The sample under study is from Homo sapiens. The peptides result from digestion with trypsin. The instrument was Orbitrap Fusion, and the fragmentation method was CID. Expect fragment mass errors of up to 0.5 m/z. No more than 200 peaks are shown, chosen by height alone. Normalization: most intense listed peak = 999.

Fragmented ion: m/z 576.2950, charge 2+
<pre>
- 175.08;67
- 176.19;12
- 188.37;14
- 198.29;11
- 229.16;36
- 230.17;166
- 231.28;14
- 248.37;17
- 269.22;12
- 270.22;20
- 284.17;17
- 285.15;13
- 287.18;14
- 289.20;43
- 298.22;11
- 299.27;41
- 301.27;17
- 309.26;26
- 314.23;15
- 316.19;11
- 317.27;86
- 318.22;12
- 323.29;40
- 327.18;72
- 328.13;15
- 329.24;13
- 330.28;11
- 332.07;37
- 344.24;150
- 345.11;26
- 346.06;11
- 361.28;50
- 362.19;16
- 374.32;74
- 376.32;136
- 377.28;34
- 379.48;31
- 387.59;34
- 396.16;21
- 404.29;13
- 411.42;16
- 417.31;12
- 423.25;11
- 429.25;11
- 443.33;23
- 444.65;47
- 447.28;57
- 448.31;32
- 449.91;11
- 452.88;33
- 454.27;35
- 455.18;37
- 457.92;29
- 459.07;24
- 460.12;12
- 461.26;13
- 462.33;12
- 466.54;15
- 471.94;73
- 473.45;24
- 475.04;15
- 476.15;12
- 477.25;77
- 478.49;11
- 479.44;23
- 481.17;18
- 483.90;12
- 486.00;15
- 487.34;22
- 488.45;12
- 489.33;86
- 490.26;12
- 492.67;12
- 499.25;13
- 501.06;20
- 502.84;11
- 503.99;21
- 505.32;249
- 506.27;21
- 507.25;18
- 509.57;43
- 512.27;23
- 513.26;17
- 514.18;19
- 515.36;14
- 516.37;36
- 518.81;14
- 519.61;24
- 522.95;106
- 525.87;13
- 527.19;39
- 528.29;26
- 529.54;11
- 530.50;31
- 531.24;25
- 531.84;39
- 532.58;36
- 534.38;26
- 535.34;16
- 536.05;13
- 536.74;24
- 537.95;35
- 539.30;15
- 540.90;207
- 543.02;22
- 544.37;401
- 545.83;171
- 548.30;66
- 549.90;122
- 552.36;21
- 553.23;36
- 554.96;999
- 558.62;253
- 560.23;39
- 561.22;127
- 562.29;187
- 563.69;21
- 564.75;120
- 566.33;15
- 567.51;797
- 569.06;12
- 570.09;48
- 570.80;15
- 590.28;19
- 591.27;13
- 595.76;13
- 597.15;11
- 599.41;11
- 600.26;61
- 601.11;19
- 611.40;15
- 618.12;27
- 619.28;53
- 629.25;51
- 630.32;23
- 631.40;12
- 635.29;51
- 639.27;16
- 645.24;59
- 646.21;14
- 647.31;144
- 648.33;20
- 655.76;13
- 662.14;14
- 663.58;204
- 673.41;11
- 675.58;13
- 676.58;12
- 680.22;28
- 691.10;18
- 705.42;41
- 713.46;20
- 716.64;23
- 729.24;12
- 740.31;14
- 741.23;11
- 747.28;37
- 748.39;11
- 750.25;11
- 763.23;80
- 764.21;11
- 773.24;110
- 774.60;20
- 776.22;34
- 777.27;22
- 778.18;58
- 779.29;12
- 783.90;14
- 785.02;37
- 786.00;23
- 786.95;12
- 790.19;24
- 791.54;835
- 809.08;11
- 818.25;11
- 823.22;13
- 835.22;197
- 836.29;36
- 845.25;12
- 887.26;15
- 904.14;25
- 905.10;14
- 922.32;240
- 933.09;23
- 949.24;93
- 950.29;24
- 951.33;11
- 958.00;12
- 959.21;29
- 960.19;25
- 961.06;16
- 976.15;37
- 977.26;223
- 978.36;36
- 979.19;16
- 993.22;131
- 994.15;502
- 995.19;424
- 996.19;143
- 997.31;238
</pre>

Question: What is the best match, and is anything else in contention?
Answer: (tmt)-SGMGTQWR - very strong

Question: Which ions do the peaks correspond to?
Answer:
mz,ion
791.54,b6
567.51,precursor-H2O++
544.37,b4-H2O
505.32,b3
977.26,b7
663.58,b5
835.22,y7
562.29,b4
344.24,y2-NH3
647.31,y5
489.33,y3
317.27,b1
477.25,a3
374.32,b2
175.08,y1
361.28,y2
289.20,a1
978.36,b7 M+1
836.29,y7 M+1
487.34,b3-H2O
506.27,b3 M+1
648.33,y5 M+1
362.19,y2 M+1
490.26,y3 M+1

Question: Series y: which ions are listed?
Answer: y1, y2, y3, y5 and y7.